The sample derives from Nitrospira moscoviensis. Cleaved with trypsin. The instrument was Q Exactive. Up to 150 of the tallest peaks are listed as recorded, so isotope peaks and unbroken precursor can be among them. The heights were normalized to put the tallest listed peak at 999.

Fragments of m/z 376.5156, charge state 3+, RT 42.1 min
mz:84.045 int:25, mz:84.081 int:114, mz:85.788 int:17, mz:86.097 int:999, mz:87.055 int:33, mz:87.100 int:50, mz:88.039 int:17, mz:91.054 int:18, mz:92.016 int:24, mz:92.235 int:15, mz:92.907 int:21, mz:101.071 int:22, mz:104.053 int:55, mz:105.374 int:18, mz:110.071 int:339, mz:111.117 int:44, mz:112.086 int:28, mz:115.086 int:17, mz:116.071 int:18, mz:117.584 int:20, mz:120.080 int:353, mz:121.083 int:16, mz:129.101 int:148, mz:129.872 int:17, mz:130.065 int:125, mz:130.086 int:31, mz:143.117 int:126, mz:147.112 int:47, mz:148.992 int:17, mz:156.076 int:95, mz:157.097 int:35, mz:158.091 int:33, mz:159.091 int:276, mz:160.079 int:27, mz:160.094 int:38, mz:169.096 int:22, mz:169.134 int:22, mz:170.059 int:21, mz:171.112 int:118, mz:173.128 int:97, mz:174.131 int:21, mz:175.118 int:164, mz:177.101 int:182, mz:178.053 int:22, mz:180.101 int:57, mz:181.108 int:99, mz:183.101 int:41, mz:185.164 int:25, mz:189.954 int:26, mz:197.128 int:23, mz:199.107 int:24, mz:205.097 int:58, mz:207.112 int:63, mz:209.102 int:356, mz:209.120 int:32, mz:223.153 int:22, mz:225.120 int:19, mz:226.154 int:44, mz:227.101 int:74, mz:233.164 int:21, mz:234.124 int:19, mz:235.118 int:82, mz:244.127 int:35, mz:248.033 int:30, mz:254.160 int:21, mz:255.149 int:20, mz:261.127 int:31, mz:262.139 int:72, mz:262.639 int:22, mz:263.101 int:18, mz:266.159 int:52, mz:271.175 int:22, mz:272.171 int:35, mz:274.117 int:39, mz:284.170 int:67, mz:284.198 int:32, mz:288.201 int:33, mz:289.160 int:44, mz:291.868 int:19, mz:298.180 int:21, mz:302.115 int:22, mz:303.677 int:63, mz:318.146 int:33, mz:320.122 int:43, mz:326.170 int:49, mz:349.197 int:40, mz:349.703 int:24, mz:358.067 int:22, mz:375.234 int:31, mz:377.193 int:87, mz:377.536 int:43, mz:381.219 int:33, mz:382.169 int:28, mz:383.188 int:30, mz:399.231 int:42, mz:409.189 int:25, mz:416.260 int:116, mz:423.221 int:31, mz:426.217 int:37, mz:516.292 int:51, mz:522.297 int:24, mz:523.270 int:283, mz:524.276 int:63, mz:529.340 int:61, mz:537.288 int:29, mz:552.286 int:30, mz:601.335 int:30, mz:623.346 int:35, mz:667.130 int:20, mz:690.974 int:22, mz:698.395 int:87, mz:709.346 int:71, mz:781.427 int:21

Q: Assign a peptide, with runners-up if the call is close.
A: VGFDWPHNR [0.99]

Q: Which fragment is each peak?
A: 87.055 immonium N, 88.039 immonium D, 110.071 immonium H, 112.086 immonium R-NH3, 120.080 immonium F, 121.083 immonium F 13C, 129.101 a(2), 157.097 b(2), 158.091 y(1)-NH3, 159.091 immonium W, 160.094 immonium W 13C, 175.118 y(1), 205.097 y(3)-NH3^2, 262.139 y(4)^2, 262.639 y(4)^2 13C, 289.160 y(2), 320.122 internal GFD, 409.189 y(3)-NH3, 426.217 y(3), 523.270 y(4), 524.276 y(4) 13C, 709.346 y(5)